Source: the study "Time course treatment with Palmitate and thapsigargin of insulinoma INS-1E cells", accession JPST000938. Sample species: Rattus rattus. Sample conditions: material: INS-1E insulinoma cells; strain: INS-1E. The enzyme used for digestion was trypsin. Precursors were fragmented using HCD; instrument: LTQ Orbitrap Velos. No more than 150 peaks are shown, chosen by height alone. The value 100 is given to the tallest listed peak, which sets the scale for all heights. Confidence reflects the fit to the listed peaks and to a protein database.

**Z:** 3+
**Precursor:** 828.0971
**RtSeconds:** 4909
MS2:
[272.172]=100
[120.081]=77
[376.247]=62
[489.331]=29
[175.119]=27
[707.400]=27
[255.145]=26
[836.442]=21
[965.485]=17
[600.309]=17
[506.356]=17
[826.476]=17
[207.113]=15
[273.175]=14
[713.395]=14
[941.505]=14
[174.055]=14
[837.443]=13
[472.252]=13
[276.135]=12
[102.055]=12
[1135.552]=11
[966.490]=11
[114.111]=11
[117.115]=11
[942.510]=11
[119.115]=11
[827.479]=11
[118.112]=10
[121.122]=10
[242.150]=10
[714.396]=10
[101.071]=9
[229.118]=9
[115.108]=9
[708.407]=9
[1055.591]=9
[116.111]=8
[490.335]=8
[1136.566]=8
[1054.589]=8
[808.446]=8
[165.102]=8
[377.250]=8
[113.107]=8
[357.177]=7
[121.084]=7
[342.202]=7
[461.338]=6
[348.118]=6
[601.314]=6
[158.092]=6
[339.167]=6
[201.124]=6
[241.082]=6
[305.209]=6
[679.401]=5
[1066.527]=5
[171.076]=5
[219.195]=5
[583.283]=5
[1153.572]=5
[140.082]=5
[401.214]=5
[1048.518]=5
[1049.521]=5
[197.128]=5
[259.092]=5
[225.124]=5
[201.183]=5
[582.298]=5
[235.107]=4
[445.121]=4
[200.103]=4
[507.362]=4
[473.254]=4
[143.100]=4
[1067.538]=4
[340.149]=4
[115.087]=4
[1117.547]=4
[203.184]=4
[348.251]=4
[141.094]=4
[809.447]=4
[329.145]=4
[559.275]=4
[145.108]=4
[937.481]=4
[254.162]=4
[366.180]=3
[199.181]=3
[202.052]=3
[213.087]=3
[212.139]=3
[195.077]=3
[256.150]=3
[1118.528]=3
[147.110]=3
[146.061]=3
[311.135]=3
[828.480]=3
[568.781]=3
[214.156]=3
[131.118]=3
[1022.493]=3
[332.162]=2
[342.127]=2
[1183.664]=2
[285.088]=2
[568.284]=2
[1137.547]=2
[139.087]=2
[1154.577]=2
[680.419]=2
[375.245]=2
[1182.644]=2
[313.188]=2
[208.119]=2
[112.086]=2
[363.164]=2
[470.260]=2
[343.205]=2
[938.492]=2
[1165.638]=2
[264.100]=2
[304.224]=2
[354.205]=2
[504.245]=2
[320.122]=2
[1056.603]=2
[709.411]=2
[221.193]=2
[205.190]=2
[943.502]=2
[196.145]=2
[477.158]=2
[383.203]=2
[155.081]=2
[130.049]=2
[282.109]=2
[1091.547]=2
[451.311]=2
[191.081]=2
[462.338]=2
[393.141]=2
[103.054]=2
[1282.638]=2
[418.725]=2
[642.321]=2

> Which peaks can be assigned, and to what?
175.119 -> y1, 272.172 -> y2, 401.214 -> y3, 472.252 -> y4, 600.309 -> y5, 713.395 -> y6, 826.476 -> y7, 941.505 -> y8, 1054.589 -> y9, 1182.644 -> y10, 376.247 -> b1, 489.331 -> b2, 707.400 -> b3, 836.442 -> b4, 965.485 -> b5, 1066.527 -> b6, 1153.572 -> b7, 158.092 -> y1-NH3, 254.162 -> y2-H2O, 255.145 -> y2-NH3, 383.203 -> y3-H2O, 582.298 -> y5-H2O, 583.283 -> y5-NH3, 1048.518 -> b6-H2O, 1135.552 -> b7-H2O, 1282.638 -> b8-H2O, 348.251 -> a1, 461.338 -> a2, 679.401 -> a3, 808.446 -> a4, 937.481 -> a5, 200.103 -> internal QA, 201.124 -> internal LD-CO, 207.113 -> internal SF-CO, 214.156 -> internal QL-CO, 229.118 -> internal LD, 235.107 -> internal SF, 241.082 -> internal EE-H2O, 242.150 -> internal QL, 259.092 -> internal EE, 276.135 -> internal FQ, 311.135 -> internal QAE-H2O, 313.188 -> internal LQA, 320.122 -> internal W[+31.9898]E-CO, 329.145 -> internal QAE, 332.162 -> internal LW[+31.9898], 342.202 -> internal LDL, 348.118 -> internal W[+31.9898]E, 357.177 -> internal QLD, 363.164 -> internal SFQ, 470.260 -> internal QLDL, 477.158 -> internal W[+31.9898]EE, 504.245 -> internal FQLD, 101.071 -> Q immonium, 102.055 -> E immonium, 112.086 -> R-NH3 immonium, 305.209 -> whole tag, 113.107 -> reporter ion, 114.111 -> reporter ion, 115.108 -> reporter ion, 116.111 -> reporter ion, 117.115 -> reporter ion, 118.112 -> reporter ion, 119.115 -> reporter ion, 121.122 -> reporter ion, 208.119 -> internal SF-CO 13C, 256.150 -> y2-NH3 13C, 273.175 -> y2 13C, 343.205 -> internal LDL 13C, 377.250 -> b1 13C, 462.338 -> a2 13C, 473.254 -> y4 13C, 490.335 -> b2 13C, 601.314 -> y5 13C, 708.407 -> b3 13C, 709.411 -> b3 13C2, 714.396 -> y6 13C, 809.447 -> a4 13C, 827.479 -> y7 13C, 828.480 -> y7 13C2, 837.443 -> b4 13C, 938.492 -> a5 13C, 942.510 -> y8 13C, 943.502 -> y8 13C2, 966.490 -> b5 13C, 1049.521 -> b6-H2O 13C, 1055.591 -> y9 13C, 1056.603 -> y9 13C2, 1067.538 -> b6 13C, 1136.566 -> b7-H2O 13C, 1154.577 -> b7 13C, 1183.664 -> y10 13C

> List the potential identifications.
[+304.2054]-ALW[+31.9898]EETSFQLDLLQAEPR 90%

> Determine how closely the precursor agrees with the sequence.
Theoretical m/z 828.0971; mass error 0.0 ppm.

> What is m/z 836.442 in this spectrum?
The signal at m/z 836.442 is annotated b4: the first 4 residues (ALWE), charge 1+.

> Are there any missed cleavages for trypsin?
No missed sites.